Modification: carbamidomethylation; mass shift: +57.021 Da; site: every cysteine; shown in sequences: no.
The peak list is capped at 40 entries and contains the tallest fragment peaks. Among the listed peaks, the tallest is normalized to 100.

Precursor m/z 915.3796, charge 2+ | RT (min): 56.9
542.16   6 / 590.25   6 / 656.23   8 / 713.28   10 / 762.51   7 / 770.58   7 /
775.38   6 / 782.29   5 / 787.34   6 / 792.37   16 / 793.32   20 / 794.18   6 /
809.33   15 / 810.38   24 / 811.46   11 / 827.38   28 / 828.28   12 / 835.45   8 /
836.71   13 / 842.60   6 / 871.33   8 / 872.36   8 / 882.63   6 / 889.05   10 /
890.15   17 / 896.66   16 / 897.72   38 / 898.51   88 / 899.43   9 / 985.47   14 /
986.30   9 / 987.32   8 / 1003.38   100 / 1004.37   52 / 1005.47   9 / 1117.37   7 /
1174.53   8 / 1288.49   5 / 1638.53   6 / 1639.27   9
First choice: CLGNN(-17.03)NGNPNSDDNSVR (0.15) or CLGN(-17.03)NNGNPNSDDNSVR (0.15)
Localization is not certain.
What each peak is (top candidate): b5 = 542.16; y5 = 590.25; b6 = 656.23; b7 = 713.28; y7-NH3 = 775.38; y7 = 792.37; b8-H2O = 809.33; b8-NH3 = 810.38; b8-NH3 iso1 = 811.46; b8 = 827.38; b8 iso1 = 828.28; y16++ = 835.45; y9-H2O = 985.47; y9-H2O iso1 = 986.30; y9 = 1003.38; y9 iso1 = 1004.37; y10 = 1117.37; y11 = 1174.53; y12 = 1288.49; b16-NH3 = 1638.53

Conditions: In terms of species, the sample is from Amphora coffeiformis. Sample conditions: material: adhesive trail material. enzyme=trypsin. The spectra were recorded with CID fragmentation. Fragment m/z values are accurate only to about 0.5.